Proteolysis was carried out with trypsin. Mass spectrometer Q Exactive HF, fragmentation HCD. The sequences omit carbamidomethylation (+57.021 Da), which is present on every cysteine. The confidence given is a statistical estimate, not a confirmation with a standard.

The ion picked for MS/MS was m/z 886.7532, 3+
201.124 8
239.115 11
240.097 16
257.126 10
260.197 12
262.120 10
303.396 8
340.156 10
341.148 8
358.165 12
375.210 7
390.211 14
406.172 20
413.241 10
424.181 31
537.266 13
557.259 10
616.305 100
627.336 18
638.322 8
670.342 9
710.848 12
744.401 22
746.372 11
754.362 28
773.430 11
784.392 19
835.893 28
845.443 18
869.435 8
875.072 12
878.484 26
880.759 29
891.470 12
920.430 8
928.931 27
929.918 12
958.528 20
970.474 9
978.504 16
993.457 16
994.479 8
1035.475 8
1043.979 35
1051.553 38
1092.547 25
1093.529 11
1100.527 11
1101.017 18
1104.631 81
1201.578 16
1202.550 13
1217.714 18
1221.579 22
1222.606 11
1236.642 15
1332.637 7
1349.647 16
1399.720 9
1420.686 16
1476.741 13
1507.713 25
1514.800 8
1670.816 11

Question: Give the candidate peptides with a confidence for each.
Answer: QQTTLTEWYSAQENSFKPESQR (high, 99%)

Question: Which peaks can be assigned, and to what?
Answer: 616.305 -> y5; 1043.979 -> y17++; 880.759 -> precursor-H2O+++; 835.893 -> y14++; 754.362 -> y13++; 928.931 -> y15++; 1092.547 -> y9; 1507.713 -> y13; 744.401 -> y6; 1221.579 -> y10; 784.392 -> b7-H2O; 993.457 -> y16++; 240.097 -> b2-NH3; 978.504 -> y8; 1420.686 -> y12; 1349.647 -> y11; 1201.578 -> y20++; 390.211 -> y3; 891.470 -> y7; 710.848 -> y12++; 1100.527 -> y18++; 239.115 -> b2-H2O; 257.126 -> b2; 970.474 -> b8-H2O; 920.430 -> y15-NH3++; 341.148 -> b3-NH3; 1035.475 -> y17-NH3++

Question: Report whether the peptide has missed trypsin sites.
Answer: None were missed.